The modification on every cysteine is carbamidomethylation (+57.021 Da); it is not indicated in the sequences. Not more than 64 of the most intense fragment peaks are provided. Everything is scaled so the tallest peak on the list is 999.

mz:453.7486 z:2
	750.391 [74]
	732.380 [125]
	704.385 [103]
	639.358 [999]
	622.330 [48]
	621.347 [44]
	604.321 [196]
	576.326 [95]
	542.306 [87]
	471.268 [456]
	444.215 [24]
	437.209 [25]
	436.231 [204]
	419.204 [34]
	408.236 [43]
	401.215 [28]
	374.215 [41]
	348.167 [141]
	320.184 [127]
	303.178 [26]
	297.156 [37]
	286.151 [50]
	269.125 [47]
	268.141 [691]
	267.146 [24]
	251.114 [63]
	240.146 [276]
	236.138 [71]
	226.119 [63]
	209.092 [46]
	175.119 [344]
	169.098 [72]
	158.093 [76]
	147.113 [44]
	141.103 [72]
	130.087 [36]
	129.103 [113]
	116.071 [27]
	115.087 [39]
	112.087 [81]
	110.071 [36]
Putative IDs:
* [Gln->pyro-Glu]-QRPAPAQR (prob. 0.99)
Error: -0.6 ppm
Bond coverage: 6 of 7
Protein: Tubby-related protein 1 (TULP1, O00294)
Location: 33-40
Organism: Homo sapiens
Residues the ladder does not order: Q1-R2
Peak annotations:
ion	m/z
y1	175.119
y2	303.178
y3	374.215
y4	471.268
y4++	236.138
y5	542.306
y6	639.358
y6++	320.184
b2	268.141
b4	436.231
b5++	267.146
b6	604.321
b7	732.380
y1-NH3	158.093
y2-NH3	286.151
y6-NH3	622.330
b2-NH3	251.114
b3-NH3	348.167
b4-NH3	419.204
a2	240.146
a4	408.236
a6	576.326
a7	704.385
int. PA-CO	141.103
int. PA	169.098
int. PAQ	297.156
Imm-R-NH3	112.087

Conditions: Organism(s): Homo sapiens. The sample: clinical group: histologically normal; time: adult; material: retina; extract: SDS-PAGE gel protein fractionation; method: gel fractionation, LTQ Orbitrap Elite; fraction: 10. Peptides were produced with trypsin as the protease. Precursors were fragmented using HCD.